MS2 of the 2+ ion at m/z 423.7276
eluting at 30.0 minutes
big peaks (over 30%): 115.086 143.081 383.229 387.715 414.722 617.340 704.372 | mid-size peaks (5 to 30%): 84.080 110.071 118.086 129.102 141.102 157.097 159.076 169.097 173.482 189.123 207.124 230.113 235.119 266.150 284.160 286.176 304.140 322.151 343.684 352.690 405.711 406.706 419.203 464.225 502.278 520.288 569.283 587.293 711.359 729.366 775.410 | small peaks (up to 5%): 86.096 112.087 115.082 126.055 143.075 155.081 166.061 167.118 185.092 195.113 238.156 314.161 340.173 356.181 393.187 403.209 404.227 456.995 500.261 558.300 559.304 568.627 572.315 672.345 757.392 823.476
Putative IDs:
#1 AASPHPPAV	near certain
Molecular formula: C38H59N11O11; Theoretical neutral mass: 845.4396 Da; Error: +1.3 ppm; Intensity explained: 78%; Backbone bonds with an ion: 8 of 8; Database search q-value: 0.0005; Source protein: Ventral anterior homeobox 1 (VAX1, Q5SQQ9); Residues: 239-247; Precursor neutral mass: 845.441 Da
Labelled peaks: y4 = 383.229 | a2 = 115.086 | b2 = 143.081 | precursor-H2O++ = 414.722 | y7 = 704.372 | y6 = 617.340 | y7++ = 352.690 | y1 = 118.086 | y3 = 286.176 | internal-PH = 235.119 | y5 = 520.288 | imm(H) = 110.071 | internal-PA = 169.097 | y7-H2O++ = 343.684 | internal-SPH-H2O = 304.140 | b3 = 230.113 | internal-PPA = 266.150 | b8 = 729.366 | internal-SPH = 322.151 | y8 = 775.410 | b5 = 464.225 | y2 = 189.123 | b8-H2O = 711.359 | internal-PH-CO = 207.124 | internal-SPHP = 419.203 | internal-AS = 159.076 | internal-SP-CO = 157.097 | internal-PA-CO = 141.102 | internal-SP = 185.092 | internal-PP = 195.113 | internal-HPPA = 403.209 | b8-H2O++ = 356.181 | internal-PHPPA = 500.261 | internal-ASPH = 393.187 | internal-PP-CO = 167.118 | y8-H2O = 757.392

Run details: Taxon: Homo sapiens. Sample conditions: run type: fraction series; strain: SK-N-MC expressing HLA-A*02:01; material: cells; health: Ewing sarcoma; treatment: interferon gamma; dose: 100 IU/mL; time: 24 h; extract: HLA class I peptides (bb7.2 immunoprecipitation); fraction: 10. These peptides were analyzed without prior protease digestion. Fragmentation: HCD; instrument: Orbitrap Fusion.